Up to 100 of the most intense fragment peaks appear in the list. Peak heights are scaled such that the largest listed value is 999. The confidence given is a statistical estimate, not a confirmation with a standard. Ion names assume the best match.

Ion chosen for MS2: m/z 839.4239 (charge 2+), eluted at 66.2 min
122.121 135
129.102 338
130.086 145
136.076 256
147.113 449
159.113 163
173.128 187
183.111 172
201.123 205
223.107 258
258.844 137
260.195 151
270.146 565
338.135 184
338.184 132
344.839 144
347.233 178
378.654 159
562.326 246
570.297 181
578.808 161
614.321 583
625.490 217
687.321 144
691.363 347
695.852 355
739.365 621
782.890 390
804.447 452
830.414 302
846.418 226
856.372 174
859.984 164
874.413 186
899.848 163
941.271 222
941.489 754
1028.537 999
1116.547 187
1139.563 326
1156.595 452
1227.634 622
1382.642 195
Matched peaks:
* 129.102 = y1-H2O
* 130.086 = y1-NH3
* 136.076 = immonium Y
* 147.113 = y1
* 173.128 = a2
* 183.111 = b2-H2O
* 201.123 = b2
* 260.195 = y2
* 270.146 = b3-H2O
* 338.135 = internal SSY
* 338.184 = internal SHL
* 347.233 = y3
* 562.326 = y5
* 570.297 = y10-NH3^2+
* 578.808 = y10^2+
* 614.321 = y11^2+
* 691.363 = y6
* 695.852 = y12^2+
* 739.365 = y13^2+
* 782.890 = y14^2+
* 804.447 = y7
* 830.414 = parent-H2O^2+
* 874.413 = b8
* 941.489 = y8
* 1028.537 = y9
* 1116.547 = b10
* 1139.563 = y10-NH3
* 1156.595 = y10
* 1227.634 = y11
Sequence: LSSYAQSHLENTSIK [99%]
Modified residues: none
Molecular formula: C72H116N20O26
Explained intensity: 80%
Bond coverage: 13 of 14

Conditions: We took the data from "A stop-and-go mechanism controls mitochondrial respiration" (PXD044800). The origin of the sample is Saccharomyces cerevisiae. Sample conditions: material: mitochondria. The peptides come from proteins digested with trypsin. Instrument used: Orbitrap Exploris 480.